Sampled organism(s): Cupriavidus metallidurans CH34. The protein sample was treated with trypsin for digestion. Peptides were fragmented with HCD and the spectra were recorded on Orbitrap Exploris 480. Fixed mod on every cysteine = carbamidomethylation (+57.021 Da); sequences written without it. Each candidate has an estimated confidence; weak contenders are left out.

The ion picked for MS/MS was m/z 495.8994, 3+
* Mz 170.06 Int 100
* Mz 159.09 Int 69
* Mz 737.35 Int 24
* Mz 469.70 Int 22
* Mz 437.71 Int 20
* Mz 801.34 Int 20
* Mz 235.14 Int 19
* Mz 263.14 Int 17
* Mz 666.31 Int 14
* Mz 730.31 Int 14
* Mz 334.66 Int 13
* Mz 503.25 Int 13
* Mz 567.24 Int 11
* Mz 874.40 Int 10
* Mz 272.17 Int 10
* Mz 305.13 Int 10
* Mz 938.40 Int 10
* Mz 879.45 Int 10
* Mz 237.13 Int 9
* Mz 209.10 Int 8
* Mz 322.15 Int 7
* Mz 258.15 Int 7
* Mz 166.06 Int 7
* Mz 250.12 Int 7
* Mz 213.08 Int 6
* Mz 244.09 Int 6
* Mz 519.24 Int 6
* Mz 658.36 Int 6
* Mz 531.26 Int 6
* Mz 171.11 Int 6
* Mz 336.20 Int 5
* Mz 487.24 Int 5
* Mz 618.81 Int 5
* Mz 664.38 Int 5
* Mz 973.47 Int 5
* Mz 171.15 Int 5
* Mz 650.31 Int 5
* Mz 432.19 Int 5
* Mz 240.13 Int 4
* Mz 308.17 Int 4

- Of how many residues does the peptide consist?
  A total of 12 residues.

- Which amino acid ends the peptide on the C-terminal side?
  Lysine [K].

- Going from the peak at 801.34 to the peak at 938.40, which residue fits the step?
  gap=137.06; residue=histidine (H); residue mass=137.06

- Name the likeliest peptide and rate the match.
  WYVVHAYSGM[+15.9949]EK (confidence 99%)

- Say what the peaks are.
  m/z 159.09: W immonium
m/z 258.15: y(2)-H2O
m/z 308.17: internal-VHA
m/z 322.15: a(2)
m/z 336.20: internal-VVH
m/z 437.71: y(8)-CH4SO++
m/z 469.70: y(8)++
m/z 487.24: y(9)-CH4SO++
m/z 503.25: y(5)-CH4SO
m/z 519.24: y(9)++
m/z 567.24: y(5)
m/z 650.31: y(11)++
m/z 666.31: y(6)-CH4SO
m/z 730.31: y(6)
m/z 737.35: y(7)-CH4SO
m/z 801.34: y(7)
m/z 874.40: y(8)-CH4SO
m/z 938.40: y(8)
m/z 973.47: y(9)-CH4SO

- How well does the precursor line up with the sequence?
  The calculated m/z equals 495.8992; accordingly, the error equals +0.4 ppm.

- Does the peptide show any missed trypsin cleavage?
  No site was missed.

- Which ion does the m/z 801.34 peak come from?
  The peak at m/z 801.34 is the ion y(7), which here means the last 7 residues (AYSGMEK), charge 1+.

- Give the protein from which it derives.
  Transcription termination/antitermination protein NusG (nusG, Q1LI15), residues 21 to 32.